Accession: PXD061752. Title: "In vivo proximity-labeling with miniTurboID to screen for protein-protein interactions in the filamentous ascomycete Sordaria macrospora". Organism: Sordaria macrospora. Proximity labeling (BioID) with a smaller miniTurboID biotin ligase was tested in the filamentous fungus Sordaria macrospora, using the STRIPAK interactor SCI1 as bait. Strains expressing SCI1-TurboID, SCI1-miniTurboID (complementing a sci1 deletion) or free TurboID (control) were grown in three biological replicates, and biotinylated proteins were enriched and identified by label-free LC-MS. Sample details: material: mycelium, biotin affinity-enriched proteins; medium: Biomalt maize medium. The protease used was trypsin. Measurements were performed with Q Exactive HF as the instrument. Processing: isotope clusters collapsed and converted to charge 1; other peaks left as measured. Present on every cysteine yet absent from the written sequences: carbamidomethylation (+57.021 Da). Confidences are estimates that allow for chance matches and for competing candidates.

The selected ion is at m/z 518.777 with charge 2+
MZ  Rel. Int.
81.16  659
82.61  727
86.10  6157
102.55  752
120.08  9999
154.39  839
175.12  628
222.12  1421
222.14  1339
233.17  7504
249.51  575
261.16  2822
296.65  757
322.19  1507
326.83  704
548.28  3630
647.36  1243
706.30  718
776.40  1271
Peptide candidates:
1. FLEVPEFR (confidence 99%)
Modified residues: none
Chemical formula: C50H73N11O13
Explained intensity: 80%
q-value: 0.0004
Protein: Importin N-terminal domain-containing protein (SMACR_02502, A0A8S8ZG42)
Location: 234-241
Species: Sordaria macrospora
Measured neutral mass: 1035.539 Da
Order not shown by the fragments: F1-L2, P5-E6
Identified fragments:
86.10  immonium L/I
120.08  immonium F
175.12  y1+
233.17  a2+
261.16  b2+
322.19  y2+
548.28  y4+
647.36  y5+
776.40  y6+